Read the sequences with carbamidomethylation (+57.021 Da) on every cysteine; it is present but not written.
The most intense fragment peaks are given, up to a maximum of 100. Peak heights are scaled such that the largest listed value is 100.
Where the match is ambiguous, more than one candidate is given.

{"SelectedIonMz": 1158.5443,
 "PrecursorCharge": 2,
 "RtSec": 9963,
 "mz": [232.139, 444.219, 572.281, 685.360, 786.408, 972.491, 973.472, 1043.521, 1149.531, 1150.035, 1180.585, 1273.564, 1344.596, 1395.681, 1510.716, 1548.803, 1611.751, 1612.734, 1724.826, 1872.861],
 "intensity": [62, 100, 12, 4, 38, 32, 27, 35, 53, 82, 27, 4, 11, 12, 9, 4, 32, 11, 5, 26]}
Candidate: ELEGYLTDNTHAWTLQPDGR (0.99)
Modified residues: none; Calculated monoisotopic mass: 2315.0818 Da; Protein match: Polyphosphate kinase (ppk, Q88CG4); Taxon: Pseudomonas putida; Measured neutral mass: 2315.074 Da
Peak identities:
232.139	y2
444.219	y4
572.281	y5
685.360	y6
786.408	y7
972.491	y8
1043.521	y9
1180.585	y10
1395.681	y12
1510.716	y13
1611.751	y14
1724.826	y15
1273.564	b11
1344.596	b12
1872.861	b16
1149.531	parent-18(2+)
1150.035	parent-17(2+)

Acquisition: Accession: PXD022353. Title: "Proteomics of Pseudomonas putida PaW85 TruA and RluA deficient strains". Species sampled: Pseudomonas putida KT2440. Experimental condition: strain: PaW85 (KT2440 isogenic); material: whole cells; genotype: truA deletion; medium: M9 glucose + casamino acids; time: mid-log phase. Proteolysis: trypsin. The mass spectrometer used for acquisition was LTQ Orbitrap XL.